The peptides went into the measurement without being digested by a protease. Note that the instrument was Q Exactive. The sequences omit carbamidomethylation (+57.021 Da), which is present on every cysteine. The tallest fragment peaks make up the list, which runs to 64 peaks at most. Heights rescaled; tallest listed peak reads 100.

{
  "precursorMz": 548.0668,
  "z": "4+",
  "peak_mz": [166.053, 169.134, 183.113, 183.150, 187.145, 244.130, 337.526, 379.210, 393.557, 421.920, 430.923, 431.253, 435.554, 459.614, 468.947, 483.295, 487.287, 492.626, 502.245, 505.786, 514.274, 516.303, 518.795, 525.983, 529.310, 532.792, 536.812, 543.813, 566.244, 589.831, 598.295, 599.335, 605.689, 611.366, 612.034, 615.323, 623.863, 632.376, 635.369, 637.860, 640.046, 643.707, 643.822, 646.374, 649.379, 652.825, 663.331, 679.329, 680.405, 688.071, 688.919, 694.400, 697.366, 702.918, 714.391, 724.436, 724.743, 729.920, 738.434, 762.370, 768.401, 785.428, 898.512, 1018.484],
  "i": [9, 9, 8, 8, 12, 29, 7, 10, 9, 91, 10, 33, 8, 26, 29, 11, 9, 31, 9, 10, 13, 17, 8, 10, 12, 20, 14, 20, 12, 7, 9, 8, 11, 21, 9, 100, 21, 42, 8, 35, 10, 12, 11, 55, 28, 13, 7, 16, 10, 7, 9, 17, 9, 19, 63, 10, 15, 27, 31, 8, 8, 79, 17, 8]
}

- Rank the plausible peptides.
  [Gln->pyro-Glu]-QVARYRPRAPIIAVTRNPQ (confidence 0.99)

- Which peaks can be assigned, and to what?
  183.113 is a2 | 244.130 is y2 | 337.526 is b8^3+ | 379.210 is b6^2+ | 393.557 is b10^3+ | 431.253 is b11^3+ | 468.947 is b12^3+ | 492.626 is b13^3+ | 505.786 is b8^2+ | 514.274 is y4 | 532.792 is b9-17^2+ | 543.813 is precursor-17^4+ | 589.831 is b10^2+ | 598.295 is y5-17 | 611.366 is b16^3+ | 615.323 is y5 | 637.860 is b11-17^2+ | 646.374 is b11^2+ | 649.379 is b17^3+ | 694.400 is b12-17^2+ | 697.366 is y6-17 | 702.918 is b12^2+ | 714.391 is y6 | 729.920 is b13-17^2+ | 738.434 is b13^2+ | 768.401 is y7-17 | 785.428 is y7 | 898.512 is y8

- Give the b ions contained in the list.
  b6, b8, b10, b11, b12, b13, b16 and b17.

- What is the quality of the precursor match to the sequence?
  Theoretical m/z 548.0658; mass error +1.8 ppm.

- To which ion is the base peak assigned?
  It is y5 at m/z 615.323: the last 5 residues (TRNPQ), charge 1+.